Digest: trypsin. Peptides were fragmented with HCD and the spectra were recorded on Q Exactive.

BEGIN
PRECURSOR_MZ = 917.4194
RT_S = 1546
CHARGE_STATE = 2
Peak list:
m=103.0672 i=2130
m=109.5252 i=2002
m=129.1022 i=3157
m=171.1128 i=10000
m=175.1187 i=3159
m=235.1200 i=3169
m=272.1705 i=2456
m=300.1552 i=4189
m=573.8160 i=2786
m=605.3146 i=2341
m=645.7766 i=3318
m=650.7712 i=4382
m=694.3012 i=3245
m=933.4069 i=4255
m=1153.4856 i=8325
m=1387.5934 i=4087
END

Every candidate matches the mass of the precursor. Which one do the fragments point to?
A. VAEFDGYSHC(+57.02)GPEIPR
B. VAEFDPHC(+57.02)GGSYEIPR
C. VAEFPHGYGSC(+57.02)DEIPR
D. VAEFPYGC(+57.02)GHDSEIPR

C (VAEFPHGYGSC(+57.02)DEIPR). In terms of matched b and y ions, the counts are 6 for A, 6 for B, 9 for C and 7 for D.

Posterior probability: 0.99
Annotation: y1 at 175.1187 | y2 at 272.1705 | y8 at 933.4069 | y10 at 1153.4856 | y11 2+ at 645.7766 | y12 at 1387.5934 | y12 2+ at 694.3012 | b2 at 171.1128 | b3 at 300.1552 | internal-PH at 235.1200